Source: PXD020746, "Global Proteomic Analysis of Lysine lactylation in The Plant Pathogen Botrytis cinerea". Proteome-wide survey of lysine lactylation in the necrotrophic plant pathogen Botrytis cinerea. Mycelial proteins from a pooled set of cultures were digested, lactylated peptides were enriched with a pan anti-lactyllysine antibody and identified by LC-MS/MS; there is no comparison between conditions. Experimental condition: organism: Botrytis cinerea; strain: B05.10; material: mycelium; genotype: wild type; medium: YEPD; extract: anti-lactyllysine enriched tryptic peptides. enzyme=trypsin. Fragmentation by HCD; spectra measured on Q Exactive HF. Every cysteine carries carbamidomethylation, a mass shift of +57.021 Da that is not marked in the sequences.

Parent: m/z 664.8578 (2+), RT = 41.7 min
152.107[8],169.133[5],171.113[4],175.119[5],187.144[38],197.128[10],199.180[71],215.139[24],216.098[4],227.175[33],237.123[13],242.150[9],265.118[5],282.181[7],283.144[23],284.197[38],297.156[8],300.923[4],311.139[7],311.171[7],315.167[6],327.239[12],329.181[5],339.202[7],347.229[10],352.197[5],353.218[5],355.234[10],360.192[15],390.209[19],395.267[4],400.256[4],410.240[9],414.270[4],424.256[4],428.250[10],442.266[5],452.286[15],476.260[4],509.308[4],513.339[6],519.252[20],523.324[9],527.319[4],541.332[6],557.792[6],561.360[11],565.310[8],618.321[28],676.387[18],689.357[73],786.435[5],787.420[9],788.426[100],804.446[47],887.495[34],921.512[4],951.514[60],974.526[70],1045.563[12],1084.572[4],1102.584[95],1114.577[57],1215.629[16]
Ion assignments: {"347.229": "y3 +SLK", "561.360": "y4 +K[+86.0368]", "676.387": "y5 +D", "804.446": "y6 +Q", "951.514": "y7 +F", "476.260": "y7++", "1114.577": "y8 +Y", "557.792": "y8++", "1215.629": "y9 +T", "215.139": "b2 +LT", "786.435": "y6-H2O", "787.420": "y6-NH3", "197.128": "b2-H2O", "360.192": "b3-H2O", "187.144": "a2"}
Interpretation: LTYFQDK[+86.0368]SLK
Certainty: 80%
Next best: LTYFQDKSLK[+86.0368] (10%)
The peaks do not settle the modification site.
Observed mass: 1327.701 Da